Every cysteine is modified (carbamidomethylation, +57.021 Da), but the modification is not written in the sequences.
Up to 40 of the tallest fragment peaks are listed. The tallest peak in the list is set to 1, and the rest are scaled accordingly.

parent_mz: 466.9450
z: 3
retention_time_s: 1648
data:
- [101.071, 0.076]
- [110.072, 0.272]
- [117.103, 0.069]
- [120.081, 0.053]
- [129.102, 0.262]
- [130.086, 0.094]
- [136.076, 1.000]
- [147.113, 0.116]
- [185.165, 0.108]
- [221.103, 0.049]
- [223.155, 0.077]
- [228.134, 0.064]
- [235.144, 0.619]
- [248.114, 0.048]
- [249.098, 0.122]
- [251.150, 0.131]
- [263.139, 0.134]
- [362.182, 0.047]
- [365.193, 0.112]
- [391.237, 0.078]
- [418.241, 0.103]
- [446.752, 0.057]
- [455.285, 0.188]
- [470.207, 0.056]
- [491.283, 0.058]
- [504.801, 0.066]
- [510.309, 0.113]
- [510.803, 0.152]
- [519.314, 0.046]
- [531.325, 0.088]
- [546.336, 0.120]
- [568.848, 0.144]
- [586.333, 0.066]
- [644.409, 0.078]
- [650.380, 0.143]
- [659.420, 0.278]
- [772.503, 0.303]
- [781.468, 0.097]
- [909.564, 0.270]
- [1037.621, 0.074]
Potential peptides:
1. VYVQHLLKRDK | 0.99
Elemental formula: C64H107N19O16; Calculated mass: 1397.8143 Da; Cleavages seen: 9 of 10; From protein: NADPH--cytochrome P450 reductase (Por, P37040); Location: 603-613; Neutral mass: 1397.813 Da; Residues whose order the peaks leave open: R9-D10
Ion assignments:
101.071	immonium Q
110.072	immonium H
129.102	y1-H2O
130.086	y1-NH3
136.076	immonium Y
147.113	y1
223.155	internal HL-CO
228.134	internal VQ
235.144	a2
251.150	internal HL
263.139	b2
365.193	internal VQH
418.241	y3
455.285	y7²⁺
510.309	y8-H2O²⁺
510.803	y8-NH3²⁺
519.314	y8²⁺
546.336	y4
568.848	y9²⁺
650.380	y10²⁺
659.420	y5
772.503	y6
909.564	y7
1037.621	y8

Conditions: Material from Mus musculus was analysed. The sample: fraction: SAX fraction pH 11. Digestion: trypsin. The technique used to fragment the peptides was HCD.